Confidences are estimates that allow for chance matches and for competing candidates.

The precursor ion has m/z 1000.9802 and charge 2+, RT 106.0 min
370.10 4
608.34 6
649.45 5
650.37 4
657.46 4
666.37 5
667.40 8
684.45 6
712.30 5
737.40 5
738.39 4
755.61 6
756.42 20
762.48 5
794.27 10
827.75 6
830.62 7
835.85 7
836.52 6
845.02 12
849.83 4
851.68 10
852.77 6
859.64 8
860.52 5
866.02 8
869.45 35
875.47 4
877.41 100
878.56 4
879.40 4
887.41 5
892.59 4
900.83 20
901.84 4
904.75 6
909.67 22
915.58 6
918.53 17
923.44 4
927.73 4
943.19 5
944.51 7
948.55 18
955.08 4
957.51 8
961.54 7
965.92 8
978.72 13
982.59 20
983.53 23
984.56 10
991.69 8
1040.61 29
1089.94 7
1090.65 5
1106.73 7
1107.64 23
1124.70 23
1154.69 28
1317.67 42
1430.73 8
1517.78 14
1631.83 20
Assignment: GNVVNSIYNYPTHQTFF
Certainty: 0.99
Alternatives: none close
Mods: none; Monoisotopic mass: 1999.9428 Da; Bonds covered: 11 of 16; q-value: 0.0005; Order taken from the database: G1-N2, P11-T15
Ion assignments: b(4) (370.10), b(7)-H2O (666.37), b(7)-NH3 (667.40), b(7) (684.45), y(6)-H2O (762.48), b(8)-NH3 (830.62), b(15)++ (845.02), y(14)++ (866.02), y(7) (877.41), y(7) isotope (878.56), b(16)-H2O++ (909.67), y(15)++ (915.58), b(16)++ (918.53), b(9)-NH3 (944.51), b(9) (961.54), y(8) (1040.61), b(10)-H2O (1106.73), b(10)-NH3 (1107.64), b(10) (1124.70), y(9) (1154.69), y(10) (1317.67), y(11) (1430.73), y(12) (1517.78), y(13) (1631.83)

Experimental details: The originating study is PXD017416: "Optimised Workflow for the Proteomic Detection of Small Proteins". The specimen is from Bacillus subtilis subsp. subtilis str. 168. The sample: strain: 168 trp+; material: cells; extract: trypsin digest; method: LTQ Orbitrap Elite, CID. Proteins were subjected to digestion with trypsin. Fragmentation used: CID. Fragment masses are of low resolution, good to about 0.5 m/z.